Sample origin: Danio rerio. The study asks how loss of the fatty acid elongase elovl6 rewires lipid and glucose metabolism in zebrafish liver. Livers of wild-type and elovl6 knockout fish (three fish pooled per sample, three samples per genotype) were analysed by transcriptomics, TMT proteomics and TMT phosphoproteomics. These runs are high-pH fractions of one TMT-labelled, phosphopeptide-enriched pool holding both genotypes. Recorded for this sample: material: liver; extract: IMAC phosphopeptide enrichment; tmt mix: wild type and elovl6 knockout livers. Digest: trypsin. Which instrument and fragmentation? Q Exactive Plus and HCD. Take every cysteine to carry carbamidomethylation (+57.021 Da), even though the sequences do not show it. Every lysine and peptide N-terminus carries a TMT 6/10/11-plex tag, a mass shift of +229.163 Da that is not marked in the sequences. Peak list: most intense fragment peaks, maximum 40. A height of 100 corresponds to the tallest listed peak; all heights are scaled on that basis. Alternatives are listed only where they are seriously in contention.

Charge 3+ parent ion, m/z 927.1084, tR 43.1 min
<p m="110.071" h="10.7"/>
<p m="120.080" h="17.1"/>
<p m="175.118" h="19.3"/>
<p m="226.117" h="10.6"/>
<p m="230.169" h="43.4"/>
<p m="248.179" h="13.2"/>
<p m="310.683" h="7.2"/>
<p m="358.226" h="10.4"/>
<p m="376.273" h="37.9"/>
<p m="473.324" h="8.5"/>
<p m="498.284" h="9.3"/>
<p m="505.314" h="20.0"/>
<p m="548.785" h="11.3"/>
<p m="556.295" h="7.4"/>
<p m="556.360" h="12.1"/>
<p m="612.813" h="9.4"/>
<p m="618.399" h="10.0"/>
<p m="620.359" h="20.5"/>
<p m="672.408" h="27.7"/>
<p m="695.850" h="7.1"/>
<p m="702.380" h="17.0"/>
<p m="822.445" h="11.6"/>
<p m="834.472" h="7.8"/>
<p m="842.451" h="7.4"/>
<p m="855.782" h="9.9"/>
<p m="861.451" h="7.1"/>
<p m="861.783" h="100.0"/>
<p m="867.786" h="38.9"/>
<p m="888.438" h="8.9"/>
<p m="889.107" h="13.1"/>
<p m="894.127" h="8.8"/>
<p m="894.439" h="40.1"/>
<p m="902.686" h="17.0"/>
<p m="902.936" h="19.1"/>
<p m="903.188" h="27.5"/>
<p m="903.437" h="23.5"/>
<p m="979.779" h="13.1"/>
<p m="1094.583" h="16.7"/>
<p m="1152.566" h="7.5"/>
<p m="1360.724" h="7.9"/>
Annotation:
110.071: imm(H)
120.080: imm(F)
175.118: y1
230.169: intact tag
358.226: b1
498.284: b3-H3PO4
548.785: b9-H3PO4++
556.295: y4
612.813: b10-H3PO4++
822.445: y14-H3PO4++
894.439: prec-H3PO4+++
1094.583: y9
Shortlist:
* QAS[Phospho]GGNVDRQPS[Phospho]VPGVVWPHFR - probable, 90%
PTMs: phosphorylation on S3 and phosphorylation on S12
Monoisotopic mass: 2778.2996 Da
Explained intensity: 29%
Neutral mass: 2778.303 Da
Residues whose order the peaks leave open: A2-V13, P14-W18, P19-F21